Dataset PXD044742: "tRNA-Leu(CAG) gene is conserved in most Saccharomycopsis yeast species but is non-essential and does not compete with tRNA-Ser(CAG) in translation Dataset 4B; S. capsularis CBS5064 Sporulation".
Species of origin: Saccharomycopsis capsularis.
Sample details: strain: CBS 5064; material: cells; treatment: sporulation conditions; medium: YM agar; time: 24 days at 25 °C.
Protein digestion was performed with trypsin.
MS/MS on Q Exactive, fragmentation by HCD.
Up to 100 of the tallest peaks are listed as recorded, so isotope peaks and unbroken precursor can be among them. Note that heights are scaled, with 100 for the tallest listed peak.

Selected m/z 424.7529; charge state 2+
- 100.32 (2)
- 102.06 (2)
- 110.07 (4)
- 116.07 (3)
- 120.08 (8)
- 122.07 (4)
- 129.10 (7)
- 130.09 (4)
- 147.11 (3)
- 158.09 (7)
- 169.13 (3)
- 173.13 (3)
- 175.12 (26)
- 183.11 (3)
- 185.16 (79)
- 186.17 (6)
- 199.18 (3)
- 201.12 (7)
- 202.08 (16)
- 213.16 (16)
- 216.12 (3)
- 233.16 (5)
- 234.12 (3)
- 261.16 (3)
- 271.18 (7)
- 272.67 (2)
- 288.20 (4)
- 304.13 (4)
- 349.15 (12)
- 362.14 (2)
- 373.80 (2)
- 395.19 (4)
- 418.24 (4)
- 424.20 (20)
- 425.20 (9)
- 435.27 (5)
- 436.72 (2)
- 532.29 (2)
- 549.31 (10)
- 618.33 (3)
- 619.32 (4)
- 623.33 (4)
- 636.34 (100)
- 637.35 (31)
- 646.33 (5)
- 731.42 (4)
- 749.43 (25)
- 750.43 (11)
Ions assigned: 636.34 = y5, 185.16 = a2, 637.35 = y5 iso1, 175.12 = y1, 749.43 = y6, 213.16 = b2, 202.08 = int. SN, 349.15 = int. SNF, 750.43 = y6 iso1, 549.31 = y4, 120.08 = imm F, 271.18 = y2-NH3, 201.12 = int. LS, 158.09 = y1-NH3, 186.17 = a2 iso1, 233.16 = int. FL-CO, 435.27 = y3, 619.32 = y5-NH3, 731.42 = y6-H2O, 288.20 = y2, 418.24 = y3-NH3, 173.13 = int. LS-CO, 618.33 = y5-H2O, 183.11 = int. LS-H2O, 261.16 = int. FL, 532.29 = y4-NH3
Match: VLSNFLR (prob. 99%)
Mods: none
Elemental formula: C39H65N11O10
Mass error: -0.4 ppm
Backbone bonds with an ion: 6 of 6
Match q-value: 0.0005
Protein: Proteasome core particle subunit alpha 6 (DASC09_039890, A0AAV5QPP7)
Position in protein: 83-89
Order not fixed by the main ion series: none